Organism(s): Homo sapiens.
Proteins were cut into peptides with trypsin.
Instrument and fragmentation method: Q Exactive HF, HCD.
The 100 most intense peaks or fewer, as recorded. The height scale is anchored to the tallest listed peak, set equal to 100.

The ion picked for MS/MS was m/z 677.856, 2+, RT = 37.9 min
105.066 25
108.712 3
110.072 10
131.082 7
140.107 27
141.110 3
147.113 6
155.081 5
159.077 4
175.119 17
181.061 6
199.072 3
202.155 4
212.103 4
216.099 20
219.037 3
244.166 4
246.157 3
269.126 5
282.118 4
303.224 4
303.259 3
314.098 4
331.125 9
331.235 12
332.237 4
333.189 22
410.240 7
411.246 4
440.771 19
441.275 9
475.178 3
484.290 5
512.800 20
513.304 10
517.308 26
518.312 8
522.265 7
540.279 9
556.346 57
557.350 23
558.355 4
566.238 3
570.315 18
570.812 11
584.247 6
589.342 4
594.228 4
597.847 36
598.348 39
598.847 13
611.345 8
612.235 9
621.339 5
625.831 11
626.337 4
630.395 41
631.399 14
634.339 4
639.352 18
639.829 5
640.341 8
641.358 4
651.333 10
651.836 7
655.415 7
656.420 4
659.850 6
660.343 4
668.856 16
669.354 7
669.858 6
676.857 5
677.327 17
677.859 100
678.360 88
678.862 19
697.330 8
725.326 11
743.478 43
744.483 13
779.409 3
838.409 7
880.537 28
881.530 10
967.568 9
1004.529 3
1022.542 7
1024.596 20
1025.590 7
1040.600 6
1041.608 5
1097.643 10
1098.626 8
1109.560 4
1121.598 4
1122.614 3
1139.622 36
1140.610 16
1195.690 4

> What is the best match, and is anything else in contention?
SQDGSHLLK(prop)SAR - 90%

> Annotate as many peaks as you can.
110.072,immonium H
131.082,internal SA-CO
159.077,internal SA
175.119,y1
199.072,b2-NH3
216.099,b2
246.157,y2
282.118,internal GSH
314.098,b3-NH3
331.125,b3
333.189,y3
440.771,y7^2
441.275,y7^2 isotope
475.178,b5
484.290,y8^2
512.800,y9^2
513.304,y9^2 isotope
517.308,y4
518.312,y4 isotope
570.315,y10^2
570.812,y10^2 isotope
584.247,a6
594.228,b6-H2O
612.235,b6
625.831,y11-NH3^2
626.337,y11-NH3^2 isotope
630.395,y5
631.399,y5 isotope
634.339,y11^2
668.856,p-H2O^2
669.354,p-H2O^2 isotope
669.858,p-H2O^2 2nd isotope
677.859,p^2
678.360,p^2 isotope
678.862,p^2 2nd isotope
697.330,a7
725.326,b7
743.478,y6
744.483,y6 isotope
838.409,b8
880.537,y7
967.568,y8
1004.529,b9-H2O
1022.542,b9
1024.596,y9
1109.560,b10
1121.598,y10-H2O
1139.622,y10

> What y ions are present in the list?
y1, y2, y3, y4, y5, y6, y7, y8, y9, y10 and y11.